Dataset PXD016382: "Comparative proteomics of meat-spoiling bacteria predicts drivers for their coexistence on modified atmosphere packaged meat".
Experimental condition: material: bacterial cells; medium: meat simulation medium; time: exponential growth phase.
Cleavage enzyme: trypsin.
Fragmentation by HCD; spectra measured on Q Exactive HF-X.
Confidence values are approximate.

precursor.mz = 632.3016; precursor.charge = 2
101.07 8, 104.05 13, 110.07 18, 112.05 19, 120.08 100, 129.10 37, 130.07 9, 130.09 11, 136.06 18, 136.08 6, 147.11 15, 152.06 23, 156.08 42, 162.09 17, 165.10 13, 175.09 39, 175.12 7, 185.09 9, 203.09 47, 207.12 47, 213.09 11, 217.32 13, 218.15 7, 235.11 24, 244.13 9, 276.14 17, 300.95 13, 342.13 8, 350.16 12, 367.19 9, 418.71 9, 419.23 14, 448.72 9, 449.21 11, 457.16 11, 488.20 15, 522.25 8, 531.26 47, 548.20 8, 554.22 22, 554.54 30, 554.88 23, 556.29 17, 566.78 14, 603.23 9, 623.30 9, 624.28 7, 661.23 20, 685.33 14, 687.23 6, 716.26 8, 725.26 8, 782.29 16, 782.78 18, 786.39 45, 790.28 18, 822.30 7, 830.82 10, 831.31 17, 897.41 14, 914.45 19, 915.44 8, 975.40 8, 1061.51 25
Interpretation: MAFQTEHSNAK, almost certain
Matched intensity: 50% | Backbone bonds with an ion: 9 of 10 | Taxon: Brochothrix thermosphacta | Observed mass: 1262.589 Da
Fragment ions: 101.07 = Q immonium, 104.05 = M immonium, 110.07 = H immonium, 120.08 = F immonium, 129.10 = y1-H2O, 130.09 = y1-NH3, 147.11 = y1, 175.09 = a2, 203.09 = b2, 218.15 = y2, 276.14 = int. FQ, 350.16 = b3, 419.23 = y4, 448.72 = y8-H2O 2+, 449.21 = y8-NH3 2+, 522.25 = y9-H2O 2+, 531.26 = y9 2+, 556.29 = y5, 566.78 = y10 2+, 623.30 = p-H2O 2+, 685.33 = y6, 786.39 = y7, 897.41 = y8-NH3, 914.45 = y8, 1061.51 = y9